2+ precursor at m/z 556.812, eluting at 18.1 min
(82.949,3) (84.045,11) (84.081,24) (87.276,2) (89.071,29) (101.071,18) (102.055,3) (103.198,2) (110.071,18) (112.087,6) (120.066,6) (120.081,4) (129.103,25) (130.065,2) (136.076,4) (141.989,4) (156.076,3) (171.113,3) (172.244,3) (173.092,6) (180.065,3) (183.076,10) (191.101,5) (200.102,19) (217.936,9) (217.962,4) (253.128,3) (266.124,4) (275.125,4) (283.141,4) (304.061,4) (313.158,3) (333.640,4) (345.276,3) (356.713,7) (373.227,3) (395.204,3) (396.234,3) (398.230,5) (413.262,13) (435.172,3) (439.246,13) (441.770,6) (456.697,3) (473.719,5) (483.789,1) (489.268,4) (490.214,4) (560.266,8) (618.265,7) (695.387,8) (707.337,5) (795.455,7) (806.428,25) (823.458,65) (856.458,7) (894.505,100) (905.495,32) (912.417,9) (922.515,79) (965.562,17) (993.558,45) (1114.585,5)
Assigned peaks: 120.066 -> y1, 191.101 -> y2, 856.458 -> y8, 413.262 -> b3, 695.387 -> b6, 823.458 -> b7, 922.515 -> b8, 993.558 -> b9, 102.055 -> y1-H2O, 173.092 -> y2-H2O, 396.234 -> b3-NH3, 806.428 -> b7-NH3, 905.495 -> b8-NH3, 795.455 -> a7, 965.562 -> a9, 283.141 -> int(PGQ), 84.045 -> immonium Q-NH3, 84.081 -> immonium K-NH3, 101.071 -> immonium Q, 112.087 -> immonium R-NH3
Candidate peptides: {"KQRPGQQVAT": 0.99}
Modifications: none
Bonds covered: 6 of 9
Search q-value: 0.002
Order taken from the database: K1-Q2, P4-Q6

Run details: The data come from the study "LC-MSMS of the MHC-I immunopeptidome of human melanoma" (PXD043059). The biological source of the sample is Homo sapiens. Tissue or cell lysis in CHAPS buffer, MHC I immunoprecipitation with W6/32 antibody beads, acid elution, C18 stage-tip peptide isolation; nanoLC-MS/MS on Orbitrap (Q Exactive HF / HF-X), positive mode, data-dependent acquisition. Sample conditions: extract: MHC class I immunoprecipitated peptides. Peptides analyzed as is, no protease digest.